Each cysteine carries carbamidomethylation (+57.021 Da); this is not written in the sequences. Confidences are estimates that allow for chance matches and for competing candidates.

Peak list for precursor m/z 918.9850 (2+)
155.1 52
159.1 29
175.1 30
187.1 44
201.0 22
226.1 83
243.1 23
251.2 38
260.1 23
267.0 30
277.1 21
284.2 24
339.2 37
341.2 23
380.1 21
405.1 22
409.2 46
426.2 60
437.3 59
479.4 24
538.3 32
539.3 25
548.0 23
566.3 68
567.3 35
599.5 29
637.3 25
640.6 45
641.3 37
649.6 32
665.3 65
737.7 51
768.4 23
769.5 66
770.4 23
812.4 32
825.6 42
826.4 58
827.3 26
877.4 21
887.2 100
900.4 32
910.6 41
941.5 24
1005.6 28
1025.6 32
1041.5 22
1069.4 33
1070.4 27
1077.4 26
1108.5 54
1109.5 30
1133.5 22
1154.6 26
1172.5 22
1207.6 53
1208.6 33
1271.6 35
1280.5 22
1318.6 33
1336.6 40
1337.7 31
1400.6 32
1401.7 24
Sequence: SVLHEVM[+15.9949]EQQTLSIAK[+8.0142]
Probability: 0.99
Modifications: oxidation on M7 and a heavy SILAC label on K16
Chemical formula: C72[13C]6H133N19[15N]2O27S
Calculated mass: 1835.9542 Da
Explained intensity: 50%
Bonds covered: 14 of 15
Stretches of unproven order: S1-V2
Identified fragments:
155.1 52 y1
159.1 29 a2
175.1 30 ?
187.1 44 b2
201.0 22 ?
226.1 83 y2
243.1 23 ?
251.2 38 ?
260.1 23 ?
267.0 30 ?
277.1 21 ?
284.2 24 ?
339.2 37 y3
341.2 23 ?
380.1 21 ?
405.1 22 ?
409.2 46 a4 or y4-NH3
426.2 60 y4
437.3 59 b4
479.4 24 ?
538.3 32 a5
539.3 25 y5
548.0 23 ?
566.3 68 b5
567.3 35 ?
599.5 29 b10^2
637.3 25 a6
640.6 45 y6
641.3 37 ?
649.6 32 ?
665.3 65 b6
737.7 51 ?
768.4 23 y7
769.5 66 y13^2
770.4 23 ?
812.4 32 b7
825.6 42 ?
826.4 58 y14^2
827.3 26 ?
877.4 21 ?
887.2 100 ?
900.4 32 ?
910.6 41 ?
941.5 24 b8
1005.6 28 ?
1025.6 32 y9
1041.5 22 ?
1069.4 33 b9
1070.4 27 b9 M+1
1077.4 26 ?
1108.5 54 ?
1109.5 30 ?
1133.5 22 ?
1154.6 26 y10-H2O
1172.5 22 y10
1207.6 53 ?
1208.6 33 ?
1271.6 35 y11
1280.5 22 b11-H2O
1318.6 33 ?
1336.6 40 ?
1337.7 31 ?
1400.6 32 y12
1401.7 24 y12 M+1

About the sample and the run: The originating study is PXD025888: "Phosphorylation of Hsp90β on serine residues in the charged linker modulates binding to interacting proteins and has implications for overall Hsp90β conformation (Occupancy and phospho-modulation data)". Source organism: Homo sapiens. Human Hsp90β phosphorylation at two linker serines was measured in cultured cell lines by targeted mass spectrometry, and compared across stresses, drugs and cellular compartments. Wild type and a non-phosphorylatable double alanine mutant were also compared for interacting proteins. The instrument in this experiment was Orbitrap Fusion. Fragment m/z values are accurate only to about 0.5.